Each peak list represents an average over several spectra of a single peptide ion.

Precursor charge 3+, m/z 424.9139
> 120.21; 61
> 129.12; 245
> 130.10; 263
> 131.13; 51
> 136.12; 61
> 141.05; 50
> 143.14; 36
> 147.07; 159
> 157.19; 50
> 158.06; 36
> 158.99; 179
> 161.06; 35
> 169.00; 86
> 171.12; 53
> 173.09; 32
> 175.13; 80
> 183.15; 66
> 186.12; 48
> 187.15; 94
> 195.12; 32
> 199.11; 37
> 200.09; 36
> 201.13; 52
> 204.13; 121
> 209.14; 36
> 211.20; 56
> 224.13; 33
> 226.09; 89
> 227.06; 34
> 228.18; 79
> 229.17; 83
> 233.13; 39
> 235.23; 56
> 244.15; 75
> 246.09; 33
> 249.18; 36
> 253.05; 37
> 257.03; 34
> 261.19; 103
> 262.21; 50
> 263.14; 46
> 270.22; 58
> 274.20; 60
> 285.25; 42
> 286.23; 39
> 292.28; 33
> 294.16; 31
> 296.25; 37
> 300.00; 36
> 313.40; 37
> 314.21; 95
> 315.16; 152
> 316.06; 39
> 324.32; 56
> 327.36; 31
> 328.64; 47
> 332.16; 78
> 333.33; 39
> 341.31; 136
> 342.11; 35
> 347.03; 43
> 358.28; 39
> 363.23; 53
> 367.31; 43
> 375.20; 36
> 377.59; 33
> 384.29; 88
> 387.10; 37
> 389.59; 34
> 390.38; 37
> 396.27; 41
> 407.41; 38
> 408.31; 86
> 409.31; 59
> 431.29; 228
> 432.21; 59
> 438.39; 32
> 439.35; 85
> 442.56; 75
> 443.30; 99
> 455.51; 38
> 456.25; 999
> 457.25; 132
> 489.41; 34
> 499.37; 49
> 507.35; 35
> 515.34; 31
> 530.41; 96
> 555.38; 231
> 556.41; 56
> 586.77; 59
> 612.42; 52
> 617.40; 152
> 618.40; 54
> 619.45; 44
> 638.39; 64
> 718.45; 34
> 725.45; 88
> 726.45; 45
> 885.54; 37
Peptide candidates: {"RALDVTSVVQGK": "99%"}
Chemical formula: C54H97N17O18
Calculated monoisotopic mass: 1271.7197 Da
Intensity explained: 48%
Order not shown by the fragments: R1-A2
Matched peaks: {"129.12": "a1 or y1-H2O", "130.10": "y1-NH3", "147.07": "y1", "187.15": "y2-NH3", "204.13": "y2", "228.18": "b2", "314.21": "y3-H2O", "315.16": "y3-NH3", "332.16": "y3", "341.31": "b3", "431.29": "y4", "432.21": "y4 13C", "439.35": "b4-NH3", "456.25": "b4", "457.25": "b4 13C", "530.41": "y5", "555.38": "b5", "556.41": "b5 13C", "617.40": "y6", "618.40": "y6 13C", "718.45": "y7", "725.45": "b7-H2O"}

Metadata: Species sampled: Zea mays. The peptide ions were fragmented by HCD. Fragment m/z values are accurate only to about 0.5.